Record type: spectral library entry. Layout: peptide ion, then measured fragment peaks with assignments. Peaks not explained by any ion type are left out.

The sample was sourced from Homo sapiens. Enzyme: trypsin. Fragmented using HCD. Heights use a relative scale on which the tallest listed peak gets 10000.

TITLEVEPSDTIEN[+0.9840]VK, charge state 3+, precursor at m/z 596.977
[
productMz 102.055; rel 3003; ion Imm-E
productMz 129.102; rel 2189; ion y1-H2O
productMz 130.086; rel 1135; ion y1-NH3
productMz 147.113; rel 2443; ion y1
productMz 185.092; rel 732; ion internal PS
productMz 187.144; rel 10000; ion a2
productMz 197.128; rel 1213; ion b2-H2O
productMz 201.123; rel 1013; ion internal EV-CO
productMz 215.139; rel 5225; ion b2
productMz 229.118; rel 918; ion internal EV
productMz 243.134; rel 1567; ion internal LE
productMz 246.181; rel 4502; ion y2
productMz 298.176; rel 1232; ion b3-H2O
productMz 300.119; rel 1066; ion internal PSD
productMz 316.186; rel 1121; ion b3
productMz 326.173; rel 967; ion internal VEP
productMz 344.182; rel 2642; ion y3-NH3
productMz 361.208; rel 1549; ion y3
productMz 411.259; rel 954; ion b4-H2O
productMz 443.249; rel 721; ion internal TLEV
productMz 490.251; rel 1375; ion y4
productMz 502.251; rel 3132; ion y9 2+
productMz 540.303; rel 1438; ion b5-H2O
productMz 558.318; rel 995; ion b5
productMz 603.334; rel 746; ion y5
productMz 639.369; rel 888; ion b6-H2O
productMz 704.381; rel 947; ion y6
productMz 819.411; rel 1827; ion y7
productMz 906.447; rel 1595; ion y8
productMz 1003.494; rel 2805; ion y9
]
ID confidence: 99%

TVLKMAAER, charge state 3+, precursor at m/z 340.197
[
productMz 173.129; rel 9326; ion a2
productMz 175.120; rel 425; ion y1
productMz 201.124; rel 1912; ion b2
productMz 242.187; rel 1608; ion internal LK
productMz 304.162; rel 265; ion y2
productMz 344.679; rel 310; ion y6-NH3 2+
productMz 353.191; rel 2705; ion y6 2+
productMz 375.201; rel 1282; ion y3
productMz 409.732; rel 7007; ion y7 2+
productMz 446.236; rel 2844; ion y4
productMz 459.264; rel 2321; ion y8 2+
productMz 577.278; rel 10000; ion y5
productMz 705.373; rel 1040; ion y6
]
ID confidence: 99%

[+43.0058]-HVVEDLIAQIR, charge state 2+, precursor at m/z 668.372
[
productMz 110.072; rel 4441; ion Imm-H
productMz 153.077; rel 3101; ion a1
productMz 175.119; rel 1970; ion y1
productMz 181.072; rel 6294; ion b1
productMz 252.146; rel 693; ion a2
productMz 280.141; rel 5347; ion b2
productMz 379.209; rel 1049; ion b3
productMz 416.262; rel 814; ion y3
productMz 487.299; rel 1650; ion y4
productMz 600.384; rel 2017; ion y5
productMz 713.468; rel 2839; ion y6
productMz 828.494; rel 2859; ion y7
productMz 957.537; rel 6938; ion y8
productMz 1056.607; rel 10000; ion y9
productMz 1155.675; rel 4268; ion y10
]
ID confidence: 99%